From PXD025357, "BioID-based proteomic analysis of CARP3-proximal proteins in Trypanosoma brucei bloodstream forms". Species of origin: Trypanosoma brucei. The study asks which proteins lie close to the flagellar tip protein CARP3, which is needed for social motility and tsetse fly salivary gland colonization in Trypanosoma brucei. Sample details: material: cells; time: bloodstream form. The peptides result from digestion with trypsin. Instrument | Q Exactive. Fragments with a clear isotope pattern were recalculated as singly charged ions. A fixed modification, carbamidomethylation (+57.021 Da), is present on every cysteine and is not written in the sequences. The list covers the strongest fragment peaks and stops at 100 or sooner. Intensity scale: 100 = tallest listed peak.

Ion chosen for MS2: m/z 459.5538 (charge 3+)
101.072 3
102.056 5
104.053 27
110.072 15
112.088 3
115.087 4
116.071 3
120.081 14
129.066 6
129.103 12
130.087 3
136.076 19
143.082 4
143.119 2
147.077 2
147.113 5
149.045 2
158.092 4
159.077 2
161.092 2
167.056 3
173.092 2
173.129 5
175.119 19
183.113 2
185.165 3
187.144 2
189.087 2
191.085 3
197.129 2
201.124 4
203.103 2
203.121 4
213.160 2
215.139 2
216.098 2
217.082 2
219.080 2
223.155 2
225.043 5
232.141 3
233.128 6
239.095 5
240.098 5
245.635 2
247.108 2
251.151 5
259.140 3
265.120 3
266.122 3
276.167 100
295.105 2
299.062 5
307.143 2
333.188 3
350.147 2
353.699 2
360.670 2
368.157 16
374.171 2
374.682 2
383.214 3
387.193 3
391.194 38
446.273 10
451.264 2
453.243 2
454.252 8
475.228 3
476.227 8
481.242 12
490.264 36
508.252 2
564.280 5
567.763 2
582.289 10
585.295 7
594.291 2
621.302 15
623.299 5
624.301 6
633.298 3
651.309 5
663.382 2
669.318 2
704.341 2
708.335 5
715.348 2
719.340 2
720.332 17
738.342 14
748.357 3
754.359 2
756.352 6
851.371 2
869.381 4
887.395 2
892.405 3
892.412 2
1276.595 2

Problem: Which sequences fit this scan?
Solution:
- TEHLTSSMVDTR [99%]

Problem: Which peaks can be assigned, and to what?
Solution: [(175.12, "y1"), (276.17, "y2"), (391.19, "y3"), (490.26, "y4"), (245.64, "y4^2"), (621.30, "y5"), (708.34, "y6"), (368.16, "b3"), (481.24, "b4"), (582.29, "b5"), (669.32, "b6"), (756.35, "b7"), (887.40, "b8"), (158.09, "y1-NH3"), (259.14, "y2-NH3"), (374.17, "y3-NH3"), (350.15, "b3-H2O"), (564.28, "b5-H2O"), (651.31, "b6-H2O"), (738.34, "b7-H2O"), (869.38, "b8-H2O"), (203.10, "a2"), (453.24, "a4"), (161.09, "internal TS-CO"), (187.14, "internal LT-CO"), (189.09, "internal TS"), (191.09, "internal SM-CO"), (197.13, "internal LT-H2O"), (215.14, "internal LT"), (217.08, "internal DT"), (219.08, "internal SM"), (223.16, "internal HL-CO"), (251.15, "internal HL"), (102.06, "imm. E"), (104.05, "imm. M"), (110.07, "imm. H"), (112.09, "imm. R-NH3")]

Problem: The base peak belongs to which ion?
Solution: The peak at m/z 276.167 belongs to y2, i.e. the last 2 residues (TR), charge 1+.

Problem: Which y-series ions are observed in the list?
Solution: y1, y2, y3, y4, y5 and y6.

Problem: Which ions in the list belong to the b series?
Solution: b3, b4, b5, b6, b7 and b8.